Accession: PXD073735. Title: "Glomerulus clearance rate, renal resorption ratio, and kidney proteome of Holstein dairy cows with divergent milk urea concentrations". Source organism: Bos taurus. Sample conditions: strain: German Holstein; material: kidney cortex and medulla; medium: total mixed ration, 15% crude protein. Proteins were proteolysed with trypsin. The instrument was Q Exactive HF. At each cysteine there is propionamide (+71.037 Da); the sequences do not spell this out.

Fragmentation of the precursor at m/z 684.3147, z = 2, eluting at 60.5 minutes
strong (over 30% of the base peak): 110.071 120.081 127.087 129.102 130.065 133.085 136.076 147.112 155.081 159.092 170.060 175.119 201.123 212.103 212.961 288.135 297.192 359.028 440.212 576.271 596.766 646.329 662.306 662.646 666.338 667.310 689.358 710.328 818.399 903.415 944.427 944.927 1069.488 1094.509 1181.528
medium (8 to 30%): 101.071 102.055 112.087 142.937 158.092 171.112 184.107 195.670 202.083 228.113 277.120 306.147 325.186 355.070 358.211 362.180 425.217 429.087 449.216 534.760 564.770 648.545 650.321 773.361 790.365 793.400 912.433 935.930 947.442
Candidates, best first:
* WSFEELGEQSR [secure, 99%]
PTMs: none
Molecular formula: C60H86N16O21
Precursor error: -0.4 ppm
Cleavages seen: 7 of 10
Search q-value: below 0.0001
Protein: medium-chain acyl-CoA ligase (ACSM5, E1BHV3)
Stretches of unproven order: G7-S10
Peak assignments: 175.12 is y1, 576.27 is y5, 689.36 is y6, 818.40 is y7, 947.44 is y8, 1094.51 is y9, 1181.53 is y10, 158.09 is y1-17, 101.07 is immonium Q, 102.06 is immonium E, 112.09 is immonium R-17, 120.08 is immonium F, 159.09 is immonium W